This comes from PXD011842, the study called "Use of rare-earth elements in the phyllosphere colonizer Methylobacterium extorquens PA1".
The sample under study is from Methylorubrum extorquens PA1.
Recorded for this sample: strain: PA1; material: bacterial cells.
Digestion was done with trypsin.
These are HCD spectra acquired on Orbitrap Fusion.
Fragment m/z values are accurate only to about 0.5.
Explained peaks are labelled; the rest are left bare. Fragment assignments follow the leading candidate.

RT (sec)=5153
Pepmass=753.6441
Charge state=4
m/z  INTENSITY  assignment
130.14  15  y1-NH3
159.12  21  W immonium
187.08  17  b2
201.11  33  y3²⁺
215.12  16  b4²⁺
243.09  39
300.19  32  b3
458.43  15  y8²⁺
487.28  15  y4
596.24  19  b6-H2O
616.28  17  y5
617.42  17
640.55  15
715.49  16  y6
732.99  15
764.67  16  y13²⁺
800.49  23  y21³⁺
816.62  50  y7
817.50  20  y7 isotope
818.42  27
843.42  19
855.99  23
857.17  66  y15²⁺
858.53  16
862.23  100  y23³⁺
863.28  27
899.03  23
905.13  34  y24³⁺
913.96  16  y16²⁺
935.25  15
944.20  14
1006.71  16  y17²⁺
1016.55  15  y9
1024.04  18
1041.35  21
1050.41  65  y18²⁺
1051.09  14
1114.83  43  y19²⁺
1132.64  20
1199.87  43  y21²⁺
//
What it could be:
* ADLEGQGIESWLGKPWIDTVTVESRPK, 99%
Calculated monoisotopic mass: 3010.5400 Da | Mass error: +2.4 ppm | Backbone bonds with an ion: 17 of 26 | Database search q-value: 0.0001 | Protein's organism: Methylorubrum extorquens